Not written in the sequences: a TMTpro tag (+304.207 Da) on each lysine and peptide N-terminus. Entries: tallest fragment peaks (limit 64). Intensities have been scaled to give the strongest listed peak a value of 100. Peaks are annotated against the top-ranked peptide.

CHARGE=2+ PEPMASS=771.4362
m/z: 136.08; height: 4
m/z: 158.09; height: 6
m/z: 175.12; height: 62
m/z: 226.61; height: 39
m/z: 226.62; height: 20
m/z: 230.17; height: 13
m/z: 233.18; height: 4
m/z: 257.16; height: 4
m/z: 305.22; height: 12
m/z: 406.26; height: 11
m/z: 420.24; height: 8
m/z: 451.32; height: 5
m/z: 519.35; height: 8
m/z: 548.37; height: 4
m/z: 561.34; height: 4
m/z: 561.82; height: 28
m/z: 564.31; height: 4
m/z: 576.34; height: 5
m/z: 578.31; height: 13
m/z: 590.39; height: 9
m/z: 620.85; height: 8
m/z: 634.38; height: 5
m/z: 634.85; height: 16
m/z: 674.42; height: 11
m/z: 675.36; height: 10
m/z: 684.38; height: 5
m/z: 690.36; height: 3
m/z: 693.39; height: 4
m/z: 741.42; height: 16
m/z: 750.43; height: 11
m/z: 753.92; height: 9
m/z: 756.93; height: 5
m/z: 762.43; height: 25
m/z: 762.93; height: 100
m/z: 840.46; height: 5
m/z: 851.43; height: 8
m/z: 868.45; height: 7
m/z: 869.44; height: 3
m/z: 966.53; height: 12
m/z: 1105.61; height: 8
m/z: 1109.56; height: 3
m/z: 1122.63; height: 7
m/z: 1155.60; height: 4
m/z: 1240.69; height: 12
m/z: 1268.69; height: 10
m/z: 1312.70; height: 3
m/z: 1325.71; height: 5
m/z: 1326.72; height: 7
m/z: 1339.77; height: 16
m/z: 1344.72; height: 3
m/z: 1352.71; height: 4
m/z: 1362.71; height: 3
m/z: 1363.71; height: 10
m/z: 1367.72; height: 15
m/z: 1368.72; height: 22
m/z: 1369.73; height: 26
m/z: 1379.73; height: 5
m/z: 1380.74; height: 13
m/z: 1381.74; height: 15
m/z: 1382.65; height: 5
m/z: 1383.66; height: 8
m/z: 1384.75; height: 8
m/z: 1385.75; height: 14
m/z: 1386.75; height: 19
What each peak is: 136.08 -> Y immonium | 158.09 -> y1-NH3 | 175.12 -> y1 | 257.16 -> y2-NH3 | 305.22 -> tag ion | 420.24 -> b1 | 561.34 -> y5 | 561.82 -> y9^2 | 576.34 -> b2 | 578.31 -> b7^2 | 634.85 -> b8^2 | 674.42 -> y6 | 684.38 -> b9^2 | 762.43 -> precursor-H2O^2 | 762.93 -> precursor-NH3^2 | 840.46 -> a4 | 851.43 -> b4-NH3 | 868.45 -> b4 | 966.53 -> y8 | 1105.61 -> y9-NH3 | 1122.63 -> y9 | 1155.60 -> b7 | 1240.69 -> a8 | 1268.69 -> b8
Suggested sequence: DRYEISSLVR 99%
Molecular formula: C61[13C]7H113N17[15N]2O21 | Error: +2.9 ppm | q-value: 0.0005 | Protein match: Aggrecan core protein (Acan, Q61282) | Location: 2066-2075 | Organism: Mus musculus | Order not fixed by the main ion series: Y3-E4

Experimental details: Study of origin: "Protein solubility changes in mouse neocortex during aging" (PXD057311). Material from Mus musculus was analysed. Recorded for this sample: run type: fraction series; material: neocortex; fraction: basic pH fraction 64. Peptides were generated by digestion with trypsin. Acquisition details: instrument Orbitrap Exploris 480, fragmentation HCD.